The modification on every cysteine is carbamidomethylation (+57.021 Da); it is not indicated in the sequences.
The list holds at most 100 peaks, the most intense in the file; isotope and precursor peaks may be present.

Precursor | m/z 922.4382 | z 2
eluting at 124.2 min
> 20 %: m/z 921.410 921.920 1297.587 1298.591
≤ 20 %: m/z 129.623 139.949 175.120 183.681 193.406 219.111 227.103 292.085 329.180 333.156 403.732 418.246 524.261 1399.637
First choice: FANLTPEEFVGDYWR
Confidence: 90%
PTMs: none
Chemical formula: C87H118N20O25
Precursor error: +2.2 ppm
Bonds covered: 5 of 14
Protein: FAT atypical cadherin 1 (Fat1, A0A1L1SQU7)
Protein's organism: Mus musculus
Precursor neutral mass: 1842.862 Da
Matched peaks: y1 (175.12); b2 (219.11); internal-PE (227.10); internal-NLT (329.18); b3 (333.16); y3 (524.26); y10 (1297.59); y10 iso1 (1298.59)

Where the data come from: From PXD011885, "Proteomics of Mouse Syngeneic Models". The sample derives from Mus musculus. Experimental condition: strain: LLCsr; tumor type: lung cancer; extract: membrane-enriched fraction. Cleaved with trypsin. Acquired on Q Exactive with HCD.